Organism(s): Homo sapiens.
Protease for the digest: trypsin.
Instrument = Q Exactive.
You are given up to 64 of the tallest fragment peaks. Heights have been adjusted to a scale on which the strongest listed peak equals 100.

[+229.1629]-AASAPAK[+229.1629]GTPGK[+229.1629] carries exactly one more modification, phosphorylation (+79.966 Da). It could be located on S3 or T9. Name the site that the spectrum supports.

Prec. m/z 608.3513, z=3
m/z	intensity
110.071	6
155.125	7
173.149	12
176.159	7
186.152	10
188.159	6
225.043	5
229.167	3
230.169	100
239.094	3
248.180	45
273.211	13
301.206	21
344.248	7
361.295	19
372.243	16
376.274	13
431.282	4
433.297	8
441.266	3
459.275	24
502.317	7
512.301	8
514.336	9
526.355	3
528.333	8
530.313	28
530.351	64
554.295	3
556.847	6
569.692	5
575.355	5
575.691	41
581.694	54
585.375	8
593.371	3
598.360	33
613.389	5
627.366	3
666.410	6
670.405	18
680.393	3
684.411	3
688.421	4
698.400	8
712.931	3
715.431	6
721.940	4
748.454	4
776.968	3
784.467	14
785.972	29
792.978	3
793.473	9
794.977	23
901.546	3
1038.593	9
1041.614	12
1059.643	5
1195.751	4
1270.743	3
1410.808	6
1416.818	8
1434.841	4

The ion evidence from b3+ at 459.275, b7++ at 528.333 and b4+ at 530.313 matches a modified T9 and not a modification on S3. Site: T9. Peptide: [+229.1629]-AASAPAK[+229.1629]GT[+79.9663]PGK[+229.1629].

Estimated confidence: 99%
Labelled peaks:
intact tag: 230.169
a1+: 273.211
b1+: 301.206
a2+: 344.248
b2+: 372.243
y1+: 376.274
a3+: 431.282
y2+: 433.297
b3-H2O+: 441.266
b3+: 459.275
a4+: 502.317
b4-H2O+: 512.301
y6-H3PO4++: 514.336
internal-PAK[+229.1629]: 526.355
b7++: 528.333
b4+: 530.313
y3+: 530.351
b8++: 556.847
precursor-H3PO4+++: 575.691
b9-H3PO4++: 598.360
y4-H3PO4+: 613.389
b5+: 627.366
y5-H3PO4+: 670.405
b6-H2O+: 680.393
b6+: 698.400
y11-H3PO4++: 712.931
y8-H3PO4+: 1195.751